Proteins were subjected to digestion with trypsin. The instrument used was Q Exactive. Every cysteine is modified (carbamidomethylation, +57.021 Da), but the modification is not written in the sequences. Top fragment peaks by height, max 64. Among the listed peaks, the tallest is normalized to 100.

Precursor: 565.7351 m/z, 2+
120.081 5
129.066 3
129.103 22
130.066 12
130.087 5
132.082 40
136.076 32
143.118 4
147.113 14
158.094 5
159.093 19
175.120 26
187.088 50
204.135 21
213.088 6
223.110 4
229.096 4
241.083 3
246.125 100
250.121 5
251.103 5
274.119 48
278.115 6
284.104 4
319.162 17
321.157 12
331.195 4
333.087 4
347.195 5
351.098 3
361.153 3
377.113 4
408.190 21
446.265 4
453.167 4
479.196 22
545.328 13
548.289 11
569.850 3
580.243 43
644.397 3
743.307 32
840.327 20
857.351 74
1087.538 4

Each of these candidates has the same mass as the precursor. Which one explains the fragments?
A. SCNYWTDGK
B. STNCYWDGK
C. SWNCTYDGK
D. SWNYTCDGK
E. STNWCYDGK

D.

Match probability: 0.99
Peak annotations: 147.113 (y1); 204.135 (y2); 319.162 (y3); 479.196 (y4); 580.243 (y5); 743.307 (y6); 857.351 (y7); 274.119 (b2); 129.103 (y1-H2O); 130.087 (y1-NH3); 840.327 (y7-NH3); 246.125 (a2); 250.121 (NY-CO internal); 278.115 (NY internal); 333.087 (CDG internal); 377.113 (TCD internal); 136.076 (imm Y); 159.093 (imm W)